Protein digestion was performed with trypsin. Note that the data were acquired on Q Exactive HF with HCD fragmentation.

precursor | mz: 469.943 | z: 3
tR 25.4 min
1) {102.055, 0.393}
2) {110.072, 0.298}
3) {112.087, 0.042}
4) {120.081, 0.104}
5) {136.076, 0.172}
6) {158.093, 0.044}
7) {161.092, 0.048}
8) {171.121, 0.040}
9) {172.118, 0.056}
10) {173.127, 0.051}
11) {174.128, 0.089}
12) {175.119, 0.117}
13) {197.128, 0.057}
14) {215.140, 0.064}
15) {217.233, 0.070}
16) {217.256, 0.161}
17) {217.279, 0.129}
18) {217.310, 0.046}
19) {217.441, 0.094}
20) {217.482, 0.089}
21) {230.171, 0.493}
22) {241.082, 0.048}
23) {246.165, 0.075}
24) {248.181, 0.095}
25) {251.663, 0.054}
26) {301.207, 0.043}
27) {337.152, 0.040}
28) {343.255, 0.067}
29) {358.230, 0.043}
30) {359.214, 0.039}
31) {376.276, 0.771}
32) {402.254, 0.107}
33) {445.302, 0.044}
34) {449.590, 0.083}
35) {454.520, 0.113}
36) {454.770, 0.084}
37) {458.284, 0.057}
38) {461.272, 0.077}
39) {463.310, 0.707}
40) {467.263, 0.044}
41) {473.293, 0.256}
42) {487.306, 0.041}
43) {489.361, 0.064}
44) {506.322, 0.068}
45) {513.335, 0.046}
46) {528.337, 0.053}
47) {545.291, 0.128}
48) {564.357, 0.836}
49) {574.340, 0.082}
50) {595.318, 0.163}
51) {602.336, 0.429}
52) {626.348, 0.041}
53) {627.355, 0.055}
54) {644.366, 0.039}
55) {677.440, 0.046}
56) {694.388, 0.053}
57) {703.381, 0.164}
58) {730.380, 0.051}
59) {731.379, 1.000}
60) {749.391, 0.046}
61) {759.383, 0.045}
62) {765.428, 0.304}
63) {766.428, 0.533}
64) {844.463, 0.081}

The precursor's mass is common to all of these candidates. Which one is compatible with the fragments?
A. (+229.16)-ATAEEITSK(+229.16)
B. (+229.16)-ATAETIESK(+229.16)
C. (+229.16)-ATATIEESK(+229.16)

Answer: A

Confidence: 99%
Peak assignments: 376.28 y1 | 463.31 y2 | 564.36 y3 | 677.44 y4 | 301.21 b1 | 402.25 b2 | 473.29 b3 | 602.34 b4 | 731.38 b5 | 844.46 b6 | 445.30 a3 | 574.34 a4 | 703.38 a5 | 197.13 internal-IT-H2O | 215.14 internal-IT | 102.06 imm(E) | 230.17 intact tag